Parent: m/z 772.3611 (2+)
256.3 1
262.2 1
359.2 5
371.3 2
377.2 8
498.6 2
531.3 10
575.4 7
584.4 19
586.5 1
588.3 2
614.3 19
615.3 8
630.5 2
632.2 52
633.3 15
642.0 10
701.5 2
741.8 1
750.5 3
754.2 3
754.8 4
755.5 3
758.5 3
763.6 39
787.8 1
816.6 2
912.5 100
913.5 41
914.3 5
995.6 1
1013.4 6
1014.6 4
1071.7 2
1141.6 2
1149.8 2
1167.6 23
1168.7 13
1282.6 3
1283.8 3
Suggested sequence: C[+57.0215]TDPGTPGGAVQEVR, almost certain
Calculated monoisotopic mass: 1542.7097 Da
Precursor mass error: -1.3 ppm
Source protein: C4b-binding protein alpha chain (CGI_10003103, K1PSV5)
Position in protein: 278-292
Neutral mass: 1542.708 Da
Order not shown by the fragments: C1-T2, P4-T6, P7-G8, G9-A10, E13-R15
Annotated peaks:
359.2	b3-H2O+
377.2	b3+
531.3	y4+ or b5+
575.4	y12-H2O++
584.4	y12++
614.3	b6-H2O+
615.3	b6-H2O+ M+1
632.2	b6+
633.3	b6+ M+1
642.0	y13++
758.5	y7+
763.6	p-H2O++
912.5	y9+
913.5	y9+ M+1
914.3	b10+
1013.4	b11+
1014.6	b11+ M+1
1141.6	b12+
1167.6	y12+
1168.7	y12+ M+1
1282.6	y13+
1283.8	y13+ M+1

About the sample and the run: Material from Magallana gigas was analysed. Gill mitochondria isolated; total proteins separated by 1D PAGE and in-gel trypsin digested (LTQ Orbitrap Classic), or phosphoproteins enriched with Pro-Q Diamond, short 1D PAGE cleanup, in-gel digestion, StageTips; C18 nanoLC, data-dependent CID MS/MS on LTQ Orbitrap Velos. Sample details: material: gill mitochondria; extract: phosphoprotein-enriched mitochondrial proteins. enzyme=trypsin. Ion dissociation was performed by CID. MS2 resolution: low (0.5 m/z tolerance).